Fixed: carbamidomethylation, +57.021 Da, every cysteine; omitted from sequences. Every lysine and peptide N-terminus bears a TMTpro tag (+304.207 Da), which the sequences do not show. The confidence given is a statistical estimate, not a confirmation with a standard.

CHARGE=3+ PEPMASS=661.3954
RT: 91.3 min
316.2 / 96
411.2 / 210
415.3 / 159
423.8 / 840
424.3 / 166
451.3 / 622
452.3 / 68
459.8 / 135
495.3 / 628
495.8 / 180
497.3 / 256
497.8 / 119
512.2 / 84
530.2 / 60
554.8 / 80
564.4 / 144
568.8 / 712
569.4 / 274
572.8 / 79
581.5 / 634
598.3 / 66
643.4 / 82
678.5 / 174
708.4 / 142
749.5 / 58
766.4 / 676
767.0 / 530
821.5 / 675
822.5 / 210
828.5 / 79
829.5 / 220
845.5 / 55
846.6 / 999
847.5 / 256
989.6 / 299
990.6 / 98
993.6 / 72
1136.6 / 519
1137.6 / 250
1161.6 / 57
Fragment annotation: 451.3 y1 +K, 564.4 y2 +L, 678.5 y3 +N, 749.5 y4 +A, 846.6 y5 +P, 423.8 y5++, 993.6 y6 +F, 497.3 y6++, 1161.6 y8 +PA, 581.5 y8++, 452.3 b1 +F, 708.4 b4 +AAN, 821.5 b5 +L, 411.2 b5++, 459.8 b6++ +P, 989.6 b7 +A, 1136.6 b8 +F, 568.8 b8++, 828.5 y5-H2O, 829.5 y5-NH3, 424.3 a1, 495.3 a2 or b7++, 766.4 b12++ or y12++, 822.5 b5 isotope, 847.5 y5 isotope, 990.6 b7 isotope, 1137.6 b8 isotope
Best candidate: FAANLPAFPANLK (99%)
Formula: C82[13C]14H150N18[15N]4O22
Matched intensity: 83%
Bond coverage: 10 of 12
Species: Streptomyces formicae
Observed mass: 1981.164 Da
Residues whose order the peaks leave open: A2-N4

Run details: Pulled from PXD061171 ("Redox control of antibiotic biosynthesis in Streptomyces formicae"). This one is from Streptomyces formicae. Sample details: material: whole-cell biomass; medium: SFM agar; time: 5 days growth. The proteins were cleaved with trypsin. Data were collected with CID fragmentation on Orbitrap Eclipse. Fragments were measured at unit resolution, so match them within 0.5 m/z.